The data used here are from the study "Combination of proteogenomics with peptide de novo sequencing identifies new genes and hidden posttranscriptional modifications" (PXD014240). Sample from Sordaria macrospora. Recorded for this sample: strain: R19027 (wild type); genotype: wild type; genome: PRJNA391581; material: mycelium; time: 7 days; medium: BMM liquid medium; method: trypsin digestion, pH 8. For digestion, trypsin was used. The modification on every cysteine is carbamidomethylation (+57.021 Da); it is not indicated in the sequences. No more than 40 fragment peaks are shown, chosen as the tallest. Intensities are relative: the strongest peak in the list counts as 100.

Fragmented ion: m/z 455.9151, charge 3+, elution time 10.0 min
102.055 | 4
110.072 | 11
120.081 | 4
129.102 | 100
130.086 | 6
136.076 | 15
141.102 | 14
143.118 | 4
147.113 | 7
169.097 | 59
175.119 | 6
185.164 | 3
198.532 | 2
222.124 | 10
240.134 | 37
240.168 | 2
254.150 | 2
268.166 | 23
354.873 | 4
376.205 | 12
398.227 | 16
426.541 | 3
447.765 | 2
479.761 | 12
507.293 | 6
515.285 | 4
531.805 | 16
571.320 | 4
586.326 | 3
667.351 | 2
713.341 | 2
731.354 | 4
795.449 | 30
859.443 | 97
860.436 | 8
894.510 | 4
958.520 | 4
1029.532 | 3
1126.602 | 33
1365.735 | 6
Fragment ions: 147.113 = y1 +K | 859.443 = y8 | 958.520 = y9 +V | 479.761 = y9²⁺ | 515.285 = y10²⁺ +A | 1126.602 = y11 +P | 376.205 = y11³⁺ | 240.134 = b2 +[-17.0265]-QK | 169.097 = b3²⁺ +P | 507.293 = b5 +AV | 254.150 = b5²⁺ | 129.102 = y1-H2O | 130.086 = y1-NH3 | 795.449 = y8-CH4SO | 894.510 = y9-CH4SO | 447.765 = y9-CH4SO²⁺ | 222.124 = b2-H2O | 1365.735 = prec | 268.166 = int(PAV)
Candidates:
* [-17.0265]-QKPAVPARPM[+15.9949]GSK (confidence 0.90)
PTMs: cyclisation to pyroglutamate on the N-terminus and oxidation on M10 | Formula: C59H100N18O17S | Theoretical neutral mass: 1364.7235 Da | Mass error: +0.0 ppm | Cleavages seen: 5 of 12 | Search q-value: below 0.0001 | Protein match: Altered inheritance of mitochondria protein 21 (SMACR_03393, A0A8S8ZTY2) | Location: 738-750 | Species: Sordaria macrospora | Observed mass: 1364.723 Da